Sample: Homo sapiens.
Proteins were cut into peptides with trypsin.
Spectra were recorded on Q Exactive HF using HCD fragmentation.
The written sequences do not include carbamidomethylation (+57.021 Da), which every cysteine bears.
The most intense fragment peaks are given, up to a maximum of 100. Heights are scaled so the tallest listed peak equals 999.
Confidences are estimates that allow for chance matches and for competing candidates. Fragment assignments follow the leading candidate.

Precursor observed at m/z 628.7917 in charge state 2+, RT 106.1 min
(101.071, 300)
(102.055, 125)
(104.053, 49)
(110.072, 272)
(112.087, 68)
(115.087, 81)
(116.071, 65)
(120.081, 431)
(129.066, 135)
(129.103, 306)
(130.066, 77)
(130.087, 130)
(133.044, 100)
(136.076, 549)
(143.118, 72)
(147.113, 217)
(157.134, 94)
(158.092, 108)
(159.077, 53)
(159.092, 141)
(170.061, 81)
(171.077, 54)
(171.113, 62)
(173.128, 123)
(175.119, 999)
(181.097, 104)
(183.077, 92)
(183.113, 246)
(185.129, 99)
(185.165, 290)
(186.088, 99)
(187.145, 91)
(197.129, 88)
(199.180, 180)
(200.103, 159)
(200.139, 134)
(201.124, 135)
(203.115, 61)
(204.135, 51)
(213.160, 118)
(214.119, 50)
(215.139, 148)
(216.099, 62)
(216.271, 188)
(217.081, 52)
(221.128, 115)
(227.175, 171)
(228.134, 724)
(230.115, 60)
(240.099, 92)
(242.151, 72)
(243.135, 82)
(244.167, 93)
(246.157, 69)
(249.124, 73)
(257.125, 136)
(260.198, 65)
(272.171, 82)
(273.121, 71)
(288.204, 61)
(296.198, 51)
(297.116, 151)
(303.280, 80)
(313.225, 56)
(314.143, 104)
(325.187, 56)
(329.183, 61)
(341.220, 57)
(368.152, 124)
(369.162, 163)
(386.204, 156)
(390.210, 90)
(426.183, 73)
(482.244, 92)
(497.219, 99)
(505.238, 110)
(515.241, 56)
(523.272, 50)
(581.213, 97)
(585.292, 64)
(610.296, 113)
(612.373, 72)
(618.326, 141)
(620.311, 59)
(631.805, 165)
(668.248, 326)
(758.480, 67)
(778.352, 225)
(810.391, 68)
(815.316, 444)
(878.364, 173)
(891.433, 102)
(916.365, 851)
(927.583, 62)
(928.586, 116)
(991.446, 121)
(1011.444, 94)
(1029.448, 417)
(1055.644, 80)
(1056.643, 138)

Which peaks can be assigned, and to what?
175.119 [y1+], 581.213 [y4+], 668.248 [y5+], 815.316 [y6+], 916.365 [y7+], 1029.448 [y8+], 129.066 [b2+], 228.134 [b3+], 341.220 [b4+], 158.092 [y1-NH3+], 273.121 [y2-NH3+], 1011.444 [y8-H2O+], 101.071 [a2+], 200.139 [a3+], 313.225 [a4+], 104.053 [imm. M], 112.087 [imm. R-NH3], 120.081 [imm. F], 133.044 [imm. C(cam)]

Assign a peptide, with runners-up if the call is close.
GAVLTFSCMDR 99%
Looks chimeric with: ADRDQYELLCLDNTR [z=3] - 390.210 [y3+], 505.238 [y4+], 778.352 [y6+], 878.364 [b7+], 891.433 [y7+], 991.446 [b8+]